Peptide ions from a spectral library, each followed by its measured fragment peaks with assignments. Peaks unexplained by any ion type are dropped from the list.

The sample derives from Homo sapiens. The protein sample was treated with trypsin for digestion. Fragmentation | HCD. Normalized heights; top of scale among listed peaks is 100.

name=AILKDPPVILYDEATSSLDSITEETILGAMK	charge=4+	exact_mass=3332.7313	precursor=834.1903
Ion m/z,RelativeIntensity (%),Ion
102.06,7,imm(E)
129.10,17,y1-H2O
136.08,33,imm(Y)
147.11,16,y1
157.13,16,a2
173.13,8,int(SL-CO)
185.13,14,b2
201.12,10,int(SL)
231.10,10,int(TE)
245.08,10,int(DE)
278.15,17,y2
279.10,11,int(YD)
316.11,10,int(DEA)
349.19,11,y3
368.22,13,b7^2+
392.18,11,int(LYD)
403.18,7,int(SSLD)
406.21,54,y4
408.14,11,int(YDE)
474.30,25,b9^2+
519.30,40,y5
530.84,22,b10^2+
541.34,22,b5
632.38,16,y6
638.39,10,b6
733.43,29,y7
862.47,34,y8
947.60,100,b9
991.52,35,y9
1060.68,36,b10
1074.55,9,y10-H2O
1092.56,86,y10
1205.65,10,y11
1292.68,13,y12
1407.71,18,y13
END
Confidence in the match: high